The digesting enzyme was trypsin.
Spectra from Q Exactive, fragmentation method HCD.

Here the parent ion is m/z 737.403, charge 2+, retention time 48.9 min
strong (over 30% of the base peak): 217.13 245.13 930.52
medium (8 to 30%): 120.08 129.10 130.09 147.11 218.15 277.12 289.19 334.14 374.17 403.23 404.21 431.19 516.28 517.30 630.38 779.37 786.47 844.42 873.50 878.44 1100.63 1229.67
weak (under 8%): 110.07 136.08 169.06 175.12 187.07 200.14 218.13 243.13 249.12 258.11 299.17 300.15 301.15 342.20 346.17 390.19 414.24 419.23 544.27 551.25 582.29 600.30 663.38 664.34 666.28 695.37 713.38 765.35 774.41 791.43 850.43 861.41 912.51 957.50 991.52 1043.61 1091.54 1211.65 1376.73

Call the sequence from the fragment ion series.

Neutral precursor mass: 1472.791 Da, from m/z 737.403 at charge 2+.

Start at 19.018 (water plus a proton) and follow the y series from the C-terminus:
y1 147.11: +128.09 = K
y2 218.15: +71.04 = A
y3 289.19: +71.04 = A
y4 404.21: +115.02 = D
y5 517.30: +113.09 = L/I
y6 630.38: +113.08 = L/I
y 786.47: +156.09 = a gap that could be R, or G + V
y 873.50: +87.03 = S
y 930.52: +57.02 = G
y 1043.61: +113.09 = L/I
y 1100.63: +57.02 = G
y 1229.67: +129.04 = E
y 1376.73: +147.06 = F
Interval from the last y ion to the full peptide (MH+): 97.07 = P

b series, read from the N-terminus, beginning at a proton (1.007):
b2 245.13: +244.12 = a gap that could be F + P, or L/I + M
b3 374.17: +129.04 = E
b4 431.19: +57.02 = G
b5 544.27: +113.08 = L/I
b 844.42: +300.15 = an unresolved gap
b 957.50: +113.08 = L/I

What the steps support is PFEGLGS[156.09]LLDAAK; they leave the rest open. L is written for L/I.

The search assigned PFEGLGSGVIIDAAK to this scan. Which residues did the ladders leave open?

156.09 = GV (calculated 156.090)
Calculated mass 1472.787 Da; observed 1472.791 Da.

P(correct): 0.99
Annotated peaks: y1 at 147.11, y2 at 218.15, y3 at 289.19, y4 at 404.21, y5 at 517.30, y6 at 630.38, y8 at 786.47, y9 at 873.50, y10 at 930.52, y11 at 1043.61, y12 at 1100.63, y13 at 1229.67, y14 at 1376.73, b2 at 245.13, b3 at 374.17, b4 at 431.19, b5 at 544.27, b9 at 844.42, b10 at 957.50, y1-H2O at 129.10, y1-NH3 at 130.09, y2-H2O at 200.14, y10-H2O at 912.51, y13-H2O at 1211.65, a2 at 217.13, a3 at 346.17, a5 at 516.28, internal EG-H2O at 169.06, internal EG at 187.07, internal FE-CO at 249.12, internal DAA at 258.11, internal FE at 277.12, internal EGL at 300.15, internal GSGV at 301.15, internal FEG at 334.14, internal IID at 342.20, immonium F at 120.08